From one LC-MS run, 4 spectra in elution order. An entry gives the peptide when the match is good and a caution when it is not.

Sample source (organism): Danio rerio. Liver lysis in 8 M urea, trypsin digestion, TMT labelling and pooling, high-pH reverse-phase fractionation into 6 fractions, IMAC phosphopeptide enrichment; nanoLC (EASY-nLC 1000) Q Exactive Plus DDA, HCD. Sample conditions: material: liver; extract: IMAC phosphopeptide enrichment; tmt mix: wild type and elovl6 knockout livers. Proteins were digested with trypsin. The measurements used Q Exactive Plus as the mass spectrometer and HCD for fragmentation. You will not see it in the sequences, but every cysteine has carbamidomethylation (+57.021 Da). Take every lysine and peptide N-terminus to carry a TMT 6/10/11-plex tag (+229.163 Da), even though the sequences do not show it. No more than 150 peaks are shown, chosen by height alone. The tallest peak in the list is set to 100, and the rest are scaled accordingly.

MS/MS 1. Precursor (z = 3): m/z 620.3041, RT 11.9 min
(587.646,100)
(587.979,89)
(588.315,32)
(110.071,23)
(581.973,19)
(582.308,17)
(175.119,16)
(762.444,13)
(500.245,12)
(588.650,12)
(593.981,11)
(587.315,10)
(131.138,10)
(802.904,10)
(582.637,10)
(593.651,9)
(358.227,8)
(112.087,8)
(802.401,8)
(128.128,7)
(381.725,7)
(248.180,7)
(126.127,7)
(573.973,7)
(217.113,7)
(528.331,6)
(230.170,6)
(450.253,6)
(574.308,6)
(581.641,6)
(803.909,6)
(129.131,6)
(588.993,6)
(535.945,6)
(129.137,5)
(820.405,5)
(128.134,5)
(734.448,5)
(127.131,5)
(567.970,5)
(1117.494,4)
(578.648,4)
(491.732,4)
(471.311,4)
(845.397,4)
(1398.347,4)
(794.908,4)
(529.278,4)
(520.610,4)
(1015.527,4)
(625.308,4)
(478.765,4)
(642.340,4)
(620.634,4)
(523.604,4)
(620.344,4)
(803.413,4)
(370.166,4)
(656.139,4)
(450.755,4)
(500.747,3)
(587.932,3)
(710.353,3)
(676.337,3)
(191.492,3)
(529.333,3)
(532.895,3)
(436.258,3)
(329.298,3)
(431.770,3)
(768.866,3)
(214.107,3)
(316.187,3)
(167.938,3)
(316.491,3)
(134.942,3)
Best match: QIGPHHGYS[Phospho]QNRR
Estimated confidence: 0.65
Fragment annotation: 110.071 immonium H, 112.087 immonium R-NH3, 126.127 reporter ion, 127.131 reporter ion, 128.128 reporter ion, 128.134 reporter ion, 129.131 reporter ion, 129.137 reporter ion, 131.138 reporter ion, 175.119 y1, 230.170 cleaved tag, 358.227 b1, 381.725 b5²⁺, 450.253 b6²⁺, 450.755 b6²⁺+i, 471.311 b2, 478.765 b7²⁺, 500.245 y8-H3PO4²⁺, 500.747 y8-H3PO4²⁺+i, 528.331 b3, 529.333 b3+i, 587.646 parent-H3PO4³⁺, 587.979 parent-H3PO4³⁺+i, 588.315 parent-H3PO4³⁺+2i, 588.650 parent-H3PO4³⁺+3i, 642.340 y5-H3PO4, 734.448 a5, 762.444 b5

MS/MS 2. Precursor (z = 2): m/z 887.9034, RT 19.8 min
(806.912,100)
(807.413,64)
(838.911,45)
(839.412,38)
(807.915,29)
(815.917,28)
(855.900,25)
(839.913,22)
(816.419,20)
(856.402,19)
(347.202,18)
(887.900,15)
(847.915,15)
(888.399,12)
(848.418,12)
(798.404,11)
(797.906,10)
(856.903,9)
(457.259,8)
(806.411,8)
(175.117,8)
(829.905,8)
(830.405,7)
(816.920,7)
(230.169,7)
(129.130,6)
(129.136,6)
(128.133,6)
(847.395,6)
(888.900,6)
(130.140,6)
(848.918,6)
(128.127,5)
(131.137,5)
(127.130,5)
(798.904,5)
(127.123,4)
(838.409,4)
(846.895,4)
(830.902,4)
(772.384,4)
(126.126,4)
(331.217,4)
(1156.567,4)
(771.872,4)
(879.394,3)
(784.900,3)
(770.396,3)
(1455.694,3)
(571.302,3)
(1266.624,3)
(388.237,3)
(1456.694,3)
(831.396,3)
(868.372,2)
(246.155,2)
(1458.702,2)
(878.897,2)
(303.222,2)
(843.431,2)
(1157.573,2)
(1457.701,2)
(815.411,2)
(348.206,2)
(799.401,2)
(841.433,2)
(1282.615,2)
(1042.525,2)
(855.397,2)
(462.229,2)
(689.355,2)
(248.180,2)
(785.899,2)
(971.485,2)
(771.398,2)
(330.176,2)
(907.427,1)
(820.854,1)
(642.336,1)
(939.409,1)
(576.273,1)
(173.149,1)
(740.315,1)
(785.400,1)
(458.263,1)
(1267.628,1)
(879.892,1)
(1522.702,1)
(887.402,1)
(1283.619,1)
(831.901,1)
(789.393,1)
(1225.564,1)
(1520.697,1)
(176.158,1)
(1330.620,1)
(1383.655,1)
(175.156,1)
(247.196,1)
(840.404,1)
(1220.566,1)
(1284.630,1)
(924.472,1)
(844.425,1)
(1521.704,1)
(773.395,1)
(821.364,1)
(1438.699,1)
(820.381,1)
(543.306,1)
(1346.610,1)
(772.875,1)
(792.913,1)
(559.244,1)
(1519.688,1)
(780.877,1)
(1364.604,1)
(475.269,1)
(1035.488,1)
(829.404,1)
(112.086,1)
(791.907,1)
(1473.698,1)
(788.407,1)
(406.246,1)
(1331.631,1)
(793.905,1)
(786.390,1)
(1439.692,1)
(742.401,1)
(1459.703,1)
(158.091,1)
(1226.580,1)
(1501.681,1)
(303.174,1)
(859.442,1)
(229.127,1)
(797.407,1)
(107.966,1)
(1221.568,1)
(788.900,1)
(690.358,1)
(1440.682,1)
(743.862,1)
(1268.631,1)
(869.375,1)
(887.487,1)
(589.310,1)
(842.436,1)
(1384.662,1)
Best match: TGS[Phospho]NAQAM[Oxidation]LNDTAR
Estimated confidence: 0.99
Theoretical neutral mass: 1773.7920 Da
Precursor mass error: +0.2 ppm
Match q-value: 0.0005
Protein's organism: Danio rerio
Fragment annotation: 112.086 immonium R-NH3, 126.126 reporter ion, 127.123 reporter ion, 127.130 reporter ion, 128.127 reporter ion, 128.133 reporter ion, 129.130 reporter ion, 129.136 reporter ion, 130.140 reporter ion, 131.137 reporter ion, 158.091 y1-NH3, 175.117 y1, 229.127 y2-NH3, 230.169 cleaved tag, 246.155 y2, 303.222 a1, 330.176 y3-NH3, 331.217 b1, 347.202 y3, 348.206 y3+i, 388.237 b2, 457.259 b3-H3PO4, 458.263 b3-H3PO4+i, 462.229 y4, 559.244 y5-NH3, 571.302 b4-H3PO4, 576.273 y5, 642.336 b5-H3PO4, 689.355 y6, 690.358 y6+i, 740.315 b5, 770.396 b6-H3PO4, 771.398 b6-H3PO4+i, 838.911 parent-H3PO4²⁺, 839.412 parent-H3PO4²⁺+i, 839.913 parent-H3PO4²⁺+2i, 841.433 b7-H3PO4, 842.436 b7-H3PO4+i, 843.431 y8-CH4SO, 855.900 parent-CH4SO²⁺, 856.402 parent-CH4SO²⁺+i, 856.903 parent-CH4SO²⁺+2i, 868.372 b6, 869.375 b6+i, 878.897 parent-H2O²⁺, 879.394 parent-NH3²⁺, 879.892 parent-NH3²⁺+i, 887.900 parent²⁺, 888.399 parent²⁺+i, 888.900 parent²⁺+2i, 907.427 y8, 939.409 b7, 971.485 y9-CH4SO, 1035.488 y9, 1042.525 y10-CH4SO, 1156.567 y11-CH4SO, 1157.573 y11-CH4SO+i, 1220.566 y11, 1221.568 y11+i, 1330.620 b11-H3PO4, 1331.631 b11-H3PO4+i, 1346.610 y13-H3PO4, 1364.604 b11-CH4SO

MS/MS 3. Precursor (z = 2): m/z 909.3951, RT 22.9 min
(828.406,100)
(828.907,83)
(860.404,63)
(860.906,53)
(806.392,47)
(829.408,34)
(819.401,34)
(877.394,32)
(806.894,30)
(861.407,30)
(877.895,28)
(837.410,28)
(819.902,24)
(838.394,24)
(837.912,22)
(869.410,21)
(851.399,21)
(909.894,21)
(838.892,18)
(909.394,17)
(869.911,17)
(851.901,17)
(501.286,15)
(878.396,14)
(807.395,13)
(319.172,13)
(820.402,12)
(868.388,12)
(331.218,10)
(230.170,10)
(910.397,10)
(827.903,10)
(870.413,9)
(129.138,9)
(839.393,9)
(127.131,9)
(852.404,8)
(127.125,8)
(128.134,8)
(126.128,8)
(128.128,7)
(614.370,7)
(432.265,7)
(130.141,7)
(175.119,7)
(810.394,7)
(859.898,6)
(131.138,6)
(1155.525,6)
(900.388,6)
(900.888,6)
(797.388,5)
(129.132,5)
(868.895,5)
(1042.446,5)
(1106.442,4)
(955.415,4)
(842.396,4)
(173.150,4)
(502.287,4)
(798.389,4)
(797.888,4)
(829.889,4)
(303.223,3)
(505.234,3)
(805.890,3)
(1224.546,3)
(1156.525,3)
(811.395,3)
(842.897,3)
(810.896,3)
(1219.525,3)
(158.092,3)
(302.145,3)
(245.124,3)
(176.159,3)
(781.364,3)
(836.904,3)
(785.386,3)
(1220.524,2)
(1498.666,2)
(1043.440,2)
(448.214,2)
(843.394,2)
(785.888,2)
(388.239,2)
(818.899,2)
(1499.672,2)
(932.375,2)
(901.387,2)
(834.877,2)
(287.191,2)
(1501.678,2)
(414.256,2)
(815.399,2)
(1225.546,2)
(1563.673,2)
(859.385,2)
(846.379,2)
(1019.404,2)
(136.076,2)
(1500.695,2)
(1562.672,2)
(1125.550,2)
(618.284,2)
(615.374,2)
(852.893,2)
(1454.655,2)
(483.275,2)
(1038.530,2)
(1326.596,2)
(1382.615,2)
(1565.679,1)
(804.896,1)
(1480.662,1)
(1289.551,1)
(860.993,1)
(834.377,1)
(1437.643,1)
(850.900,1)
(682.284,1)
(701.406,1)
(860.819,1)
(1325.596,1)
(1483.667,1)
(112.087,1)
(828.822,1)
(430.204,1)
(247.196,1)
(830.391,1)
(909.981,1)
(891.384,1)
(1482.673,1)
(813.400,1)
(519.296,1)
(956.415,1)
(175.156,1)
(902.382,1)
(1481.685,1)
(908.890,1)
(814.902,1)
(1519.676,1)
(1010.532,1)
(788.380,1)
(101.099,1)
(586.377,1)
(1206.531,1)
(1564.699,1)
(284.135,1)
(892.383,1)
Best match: TTS[Phospho]LSSSYSM[Oxidation]EGSR
Estimated confidence: 0.98
Theoretical neutral mass: 1816.7753 Da
Precursor mass error: +0.2 ppm
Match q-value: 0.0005
Protein's organism: Danio rerio
Fragment annotation: 112.087 immonium R-NH3, 126.128 reporter ion, 127.125 reporter ion, 127.131 reporter ion, 128.128 reporter ion, 128.134 reporter ion, 129.132 reporter ion, 129.138 reporter ion, 130.141 reporter ion, 131.138 reporter ion, 136.076 immonium Y, 158.092 y1-NH3, 175.119 y1, 230.170 cleaved tag, 245.124 y2-NH3, 302.145 y3-NH3, 303.223 a1, 319.172 y3, 331.218 b1, 414.256 b2-H2O, 430.204 y4-H2O, 432.265 b2, 448.214 y4, 501.286 b3-H3PO4, 502.287 b3-H3PO4+i, 614.370 b4-H3PO4, 615.374 b4-H3PO4+i, 618.284 y6-CH4SO, 682.284 y6, 701.406 b5-H3PO4, 781.364 b5-H2O, 860.404 parent-H3PO4²⁺, 860.906 parent-H3PO4²⁺+i, 861.407 parent-H3PO4²⁺+2i, 877.394 parent-CH4SO²⁺, 877.895 parent-CH4SO²⁺+i, 878.396 parent-CH4SO²⁺+2i, 900.388 parent-H2O²⁺, 900.888 parent-H2O²⁺+i, 901.387 parent-H2O²⁺+2i, 909.394 parent²⁺, 909.894 parent²⁺+i, 910.397 parent²⁺+2i, 932.375 y8, 955.415 y9-CH4SO, 956.415 y9-CH4SO+i, 1019.404 y9, 1038.530 b8-H3PO4, 1042.446 y10-CH4SO, 1043.440 y10-CH4SO+i, 1106.442 y10, 1155.525 y11-CH4SO, 1156.525 y11-CH4SO+i, 1219.525 y11, 1220.524 y11+i

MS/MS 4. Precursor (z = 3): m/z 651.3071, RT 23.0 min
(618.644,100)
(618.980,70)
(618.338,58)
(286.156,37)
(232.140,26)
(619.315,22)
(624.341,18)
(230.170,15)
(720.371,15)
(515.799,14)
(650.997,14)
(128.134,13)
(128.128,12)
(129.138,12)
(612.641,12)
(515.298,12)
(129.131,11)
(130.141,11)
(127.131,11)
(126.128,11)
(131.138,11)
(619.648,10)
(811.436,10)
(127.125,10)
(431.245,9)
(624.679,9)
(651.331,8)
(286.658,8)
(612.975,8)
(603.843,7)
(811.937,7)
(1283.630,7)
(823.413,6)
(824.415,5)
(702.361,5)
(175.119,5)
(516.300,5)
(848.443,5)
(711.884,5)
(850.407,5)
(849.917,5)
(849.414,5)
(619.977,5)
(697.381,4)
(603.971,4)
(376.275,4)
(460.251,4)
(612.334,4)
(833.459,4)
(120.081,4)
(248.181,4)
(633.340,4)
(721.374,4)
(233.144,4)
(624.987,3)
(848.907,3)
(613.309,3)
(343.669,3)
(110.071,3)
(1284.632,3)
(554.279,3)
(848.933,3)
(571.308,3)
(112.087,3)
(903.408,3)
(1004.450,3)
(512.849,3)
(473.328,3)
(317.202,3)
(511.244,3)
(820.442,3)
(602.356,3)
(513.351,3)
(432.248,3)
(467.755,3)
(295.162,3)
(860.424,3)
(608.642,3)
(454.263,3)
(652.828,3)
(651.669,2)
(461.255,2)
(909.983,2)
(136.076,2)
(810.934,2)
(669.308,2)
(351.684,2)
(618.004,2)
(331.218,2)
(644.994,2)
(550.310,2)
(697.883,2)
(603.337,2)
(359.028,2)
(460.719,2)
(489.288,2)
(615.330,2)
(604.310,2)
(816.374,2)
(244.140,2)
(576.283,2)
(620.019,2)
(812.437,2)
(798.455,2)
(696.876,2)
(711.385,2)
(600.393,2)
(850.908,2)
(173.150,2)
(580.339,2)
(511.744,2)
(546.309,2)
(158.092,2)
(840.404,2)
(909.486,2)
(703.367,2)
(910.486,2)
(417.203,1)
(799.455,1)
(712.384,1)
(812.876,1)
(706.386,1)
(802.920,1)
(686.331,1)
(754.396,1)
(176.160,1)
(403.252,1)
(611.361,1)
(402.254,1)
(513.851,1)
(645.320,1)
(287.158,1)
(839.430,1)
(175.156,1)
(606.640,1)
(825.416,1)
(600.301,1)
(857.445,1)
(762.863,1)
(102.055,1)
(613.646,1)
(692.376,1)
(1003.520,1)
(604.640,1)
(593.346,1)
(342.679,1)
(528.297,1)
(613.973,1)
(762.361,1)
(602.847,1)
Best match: TASGSSITSFDGNRS[Phospho]R
Estimated confidence: 0.99
Theoretical neutral mass: 1950.8999 Da
Precursor mass error: -0.2 ppm
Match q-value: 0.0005
Protein's organism: Danio rerio
Fragment annotation: 112.087 immonium R-NH3, 120.081 immonium F, 126.128 reporter ion, 127.125 reporter ion, 127.131 reporter ion, 128.128 reporter ion, 128.134 reporter ion, 129.131 reporter ion, 129.138 reporter ion, 130.141 reporter ion, 131.138 reporter ion, 158.092 y1-NH3, 175.119 y1, 230.170 cleaved tag, 244.140 y2-H3PO4, 286.156 y5-H3PO4²⁺, 286.658 y5-H3PO4²⁺+i, 287.158 y5-H3PO4²⁺+2i, 331.218 b1, 343.669 y6-H3PO4²⁺, 402.254 b2, 417.203 y7-H3PO4²⁺, 460.719 y8-H3PO4²⁺, 489.288 b3, 511.244 y9-H3PO4²⁺, 511.744 y9-H3PO4²⁺+i, 528.297 b4-H2O, 546.309 b4, 571.308 y5-H3PO4, 615.330 b5-H2O, 618.644 parent-H3PO4³⁺, 618.980 parent-H3PO4³⁺+i, 619.315 parent-H3PO4³⁺+2i, 619.648 parent-H3PO4³⁺+3i, 633.340 b5, 686.331 y6-H3PO4, 692.376 a6, 702.361 b6-H2O, 703.367 b6-H2O+i, 720.371 b6, 721.374 b6+i, 762.361 y15-H3PO4²⁺, 762.863 y15-H3PO4²⁺+i, 833.459 b7, 1003.520 b9-H2O, 1283.630 b11, 1284.632 b11+i